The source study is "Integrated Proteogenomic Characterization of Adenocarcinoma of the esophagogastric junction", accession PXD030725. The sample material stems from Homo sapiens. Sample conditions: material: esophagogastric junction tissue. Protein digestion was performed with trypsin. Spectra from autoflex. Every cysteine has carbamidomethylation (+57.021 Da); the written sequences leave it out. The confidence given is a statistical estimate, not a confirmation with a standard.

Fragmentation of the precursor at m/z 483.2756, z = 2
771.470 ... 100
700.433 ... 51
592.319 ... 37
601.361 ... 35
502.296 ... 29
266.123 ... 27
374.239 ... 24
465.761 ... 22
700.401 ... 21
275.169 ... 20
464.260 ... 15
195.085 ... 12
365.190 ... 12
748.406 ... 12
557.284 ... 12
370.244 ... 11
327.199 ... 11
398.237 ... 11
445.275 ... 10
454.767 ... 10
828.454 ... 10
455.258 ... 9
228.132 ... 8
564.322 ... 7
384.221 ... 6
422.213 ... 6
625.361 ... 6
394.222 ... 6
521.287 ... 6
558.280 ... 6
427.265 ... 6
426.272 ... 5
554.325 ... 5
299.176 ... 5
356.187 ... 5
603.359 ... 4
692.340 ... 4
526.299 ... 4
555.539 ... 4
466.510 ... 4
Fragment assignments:
y3: 275.169
y4: 374.239
y5: 445.275
y6: 502.296
y7: 601.361
y8: 700.433
y9: 771.470
y10^2: 454.767
b2: 195.085
b3: 266.123
b4: 365.190
b5: 464.260
b6: 521.287
b7: 592.319
b9: 748.406
a7: 564.322
internal-VGA: 228.132
internal-AVVG: 327.199
First choice: GHAVVGAVGAK
Confidence in the match: 0.99
Other contenders: none found
PTMs: none
Elemental formula: C42H72N14O12
Theoretical neutral mass: 964.5454 Da
Error: -9.1 ppm
Protein's organism: Homo sapiens
Observed mass: 964.537 Da